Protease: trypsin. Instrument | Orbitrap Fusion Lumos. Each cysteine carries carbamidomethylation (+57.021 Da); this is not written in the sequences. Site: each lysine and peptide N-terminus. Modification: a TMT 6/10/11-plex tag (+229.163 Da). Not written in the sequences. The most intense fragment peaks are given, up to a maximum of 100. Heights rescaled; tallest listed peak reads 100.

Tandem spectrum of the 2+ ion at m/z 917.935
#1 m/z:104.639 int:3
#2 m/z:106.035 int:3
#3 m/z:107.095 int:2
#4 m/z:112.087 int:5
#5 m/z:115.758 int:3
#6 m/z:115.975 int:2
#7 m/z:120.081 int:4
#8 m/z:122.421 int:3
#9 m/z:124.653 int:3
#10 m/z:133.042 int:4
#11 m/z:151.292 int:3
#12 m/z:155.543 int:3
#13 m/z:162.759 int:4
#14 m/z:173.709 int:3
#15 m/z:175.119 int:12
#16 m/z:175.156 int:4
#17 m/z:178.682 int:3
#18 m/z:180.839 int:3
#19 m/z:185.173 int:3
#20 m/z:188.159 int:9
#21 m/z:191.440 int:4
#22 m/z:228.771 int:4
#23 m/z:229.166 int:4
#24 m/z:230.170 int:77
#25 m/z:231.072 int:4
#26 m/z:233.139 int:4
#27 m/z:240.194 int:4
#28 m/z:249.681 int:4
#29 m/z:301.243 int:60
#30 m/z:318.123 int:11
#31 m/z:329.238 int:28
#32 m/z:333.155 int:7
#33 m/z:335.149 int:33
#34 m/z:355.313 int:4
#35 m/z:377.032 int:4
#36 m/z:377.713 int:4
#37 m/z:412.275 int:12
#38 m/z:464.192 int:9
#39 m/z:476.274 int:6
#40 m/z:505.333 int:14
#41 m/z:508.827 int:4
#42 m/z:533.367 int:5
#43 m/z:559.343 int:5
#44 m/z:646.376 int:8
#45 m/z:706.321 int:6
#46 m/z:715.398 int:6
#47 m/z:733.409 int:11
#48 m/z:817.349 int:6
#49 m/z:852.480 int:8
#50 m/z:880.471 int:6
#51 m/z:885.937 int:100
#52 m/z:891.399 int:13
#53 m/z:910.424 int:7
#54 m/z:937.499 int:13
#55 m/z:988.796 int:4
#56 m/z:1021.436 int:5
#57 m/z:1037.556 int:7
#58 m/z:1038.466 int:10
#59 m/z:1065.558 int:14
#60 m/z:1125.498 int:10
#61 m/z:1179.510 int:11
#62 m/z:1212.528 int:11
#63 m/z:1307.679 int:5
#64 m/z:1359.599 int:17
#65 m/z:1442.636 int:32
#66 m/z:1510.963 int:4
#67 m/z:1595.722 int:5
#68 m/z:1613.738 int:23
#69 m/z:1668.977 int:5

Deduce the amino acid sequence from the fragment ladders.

With a charge of 2+, the precursor at m/z 917.935 amounts to 1833.855 Da as a neutral molecule.

The y series goes from the C-terminus, and its starting value is water plus a proton (19.018):
y1 175.119: +156.101 = R
y2 335.149: +160.030 = C(+57.02)
y3 464.192: +129.043 = E
y5 706.321: +242.129 = tentatively E + L/I, order unknown
y7 891.399: +185.078 = tentatively A + N, or G + Q, order unknown
y8 1038.466: +147.067 = F
y9 1125.498: +87.032 = S
y10 1212.528: +87.030 = S
y11 1359.599: +147.071 = F
Between the last y ion and the whole peptide (MH+): 475.26 = tentatively M(+15.99) + V, after taking off the terminal +229.16, order unknown

Here is the b series, read from the N-terminus and starting from a proton (1.007):
b1 329.238: +328.231 = V with the terminal +229.16
b2 476.274: +147.036 = M(+15.99)

That gives VM[Oxidation]FSSF<185.078><242.129>ECR; these steps do not settle the rest.

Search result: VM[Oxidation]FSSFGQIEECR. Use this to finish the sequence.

GQ weighs 185.080, for the gap of 185.078.
IE weighs 242.127, for the gap of 242.129.
The peptide's calculated mass is 1833.859 Da.

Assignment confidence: 99%
Assigned peaks:
885.94  precursor-CH4SO++
230.17  cleaved tag
301.24  a1
335.15  y2
1442.64  y12-CH4SO
329.24  b1
1359.60  y11
1065.56  b8-CH4SO
891.40  y7
937.50  b7-CH4SO
175.12  y1
412.28  b2-CH4SO
733.41  b5-CH4SO
1212.53  y10
318.12  y2-NH3
1125.50  y9
1038.47  y8
464.19  y3
646.38  b4-CH4SO
333.16  int. FGQ
476.27  b2
880.47  b6-CH4SO
817.35  y6-NH3
706.32  y5
1307.68  b10-CH4SO
1021.44  y8-NH3
559.34  b3-CH4SO
112.09  Imm-R-NH3
133.04  Imm-C(cam)
120.08  Imm-F